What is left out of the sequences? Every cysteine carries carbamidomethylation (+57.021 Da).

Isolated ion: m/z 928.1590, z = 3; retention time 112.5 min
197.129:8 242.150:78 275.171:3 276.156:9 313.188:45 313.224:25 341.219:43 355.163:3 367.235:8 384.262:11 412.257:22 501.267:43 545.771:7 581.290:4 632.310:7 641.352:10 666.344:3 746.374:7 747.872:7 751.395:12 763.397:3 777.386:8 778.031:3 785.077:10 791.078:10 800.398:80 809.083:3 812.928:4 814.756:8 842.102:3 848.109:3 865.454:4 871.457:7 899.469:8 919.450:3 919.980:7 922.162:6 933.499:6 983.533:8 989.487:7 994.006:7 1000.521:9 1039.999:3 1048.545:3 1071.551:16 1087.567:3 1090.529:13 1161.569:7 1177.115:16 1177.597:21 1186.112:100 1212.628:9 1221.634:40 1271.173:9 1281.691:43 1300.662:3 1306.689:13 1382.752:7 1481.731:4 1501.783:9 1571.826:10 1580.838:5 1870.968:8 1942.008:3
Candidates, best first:
- AVAVAPTSVHSSVGHTPIATVPAMPQEK, high, 99%
Mods: none; Precursor mass error: +2.4 ppm; Bonds covered: 14 of 27; Organism: Mus musculus; Cleavage: one end was not made by the enzyme; Residues whose order the peaks leave open: A1-V2, P6-V9, H10-H15, P17-I18, P22-A23, P25-Q26, E27-K28
Marked peaks: 197.129 = internal-VP, 242.150 = b3, 276.156 = y2, 313.224 = a4, 341.219 = b4, 355.163 = internal-PQE, 384.262 = a5, 412.257 = b5, 501.267 = y4, 632.310 = y5, 641.352 = y12^2, 751.395 = b16^2, 800.398 = y7, 871.457 = y26^3, 899.469 = y8, 922.162 = parent-18^3, 994.006 = y19^2, 1000.521 = y9, 1071.551 = y10, 1177.115 = y23-18^2, 1177.597 = y23-17^2, 1186.112 = y23^2, 1212.628 = y24-18^2, 1221.634 = y24^2, 1271.173 = y25^2, 1281.691 = y12, 1306.689 = y26^2, 1382.752 = y13, 1501.783 = b16, 1580.838 = b17-18

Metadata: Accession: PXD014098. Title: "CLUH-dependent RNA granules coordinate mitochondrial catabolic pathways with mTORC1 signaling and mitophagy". Sample: Mus musculus. Conditions of this sample: material: primary hepatocytes; genotype: liver-specific Cluh knockout. Digestion of the proteins employed trypsin. Precursors were fragmented using HCD; instrument: Q Exactive.